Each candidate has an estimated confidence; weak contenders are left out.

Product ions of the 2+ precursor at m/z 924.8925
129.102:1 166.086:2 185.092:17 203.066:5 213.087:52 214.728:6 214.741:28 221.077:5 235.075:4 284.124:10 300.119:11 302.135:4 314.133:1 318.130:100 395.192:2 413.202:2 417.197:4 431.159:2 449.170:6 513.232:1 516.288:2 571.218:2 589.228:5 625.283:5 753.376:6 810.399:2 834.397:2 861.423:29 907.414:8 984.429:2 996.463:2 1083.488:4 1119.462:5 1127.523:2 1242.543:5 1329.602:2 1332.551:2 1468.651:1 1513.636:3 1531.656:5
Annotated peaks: 185.092 is internal PD-CO, 203.066 is b(2), 213.087 is internal PD, 221.077 is y(2), 235.075 is internal M[Oxidation]S, 284.124 is b(3)-H2O, 300.119 is y(3)-H2O, 302.135 is b(3), 314.133 is internal PDT, 318.130 is y(3), 413.202 is internal PDTV, 417.197 is y(4), 431.159 is b(4)-H2O, 449.170 is b(4), 589.228 is b(6)-H2O, 625.283 is internal PDPDTV, 1119.462 is b(11), 1127.523 is y(11), 1242.543 is y(12), 1513.636 is b(15)-H2O, 1531.656 is b(15)
Best match: DSVM[Oxidation]SAN[Deamidated]GKPDPDTVPDS
Est. probability: 0.98
Mods: oxidation on M4 and deamidation on N7
Precursor error: -1.4 ppm
Share of listed intensity explained: 71%
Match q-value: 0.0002
From protein: Large ribosomal subunit protein uL10m (MRPL10, Q7Z7H8)
Location: 244-261
Residues whose order the peaks leave open: D1-S2, S5-A6, G8-D11, P12-T14, D17-S18

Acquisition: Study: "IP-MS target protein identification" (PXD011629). Conditions of this sample: material: SDS-PAGE gel band of immunoprecipitate; treatment: immunoprecipitation with monoclonal antibody; extract: antibody pull-down, in-gel digest. The peptides come from proteins digested with trypsin. MS/MS fragmentation: HCD.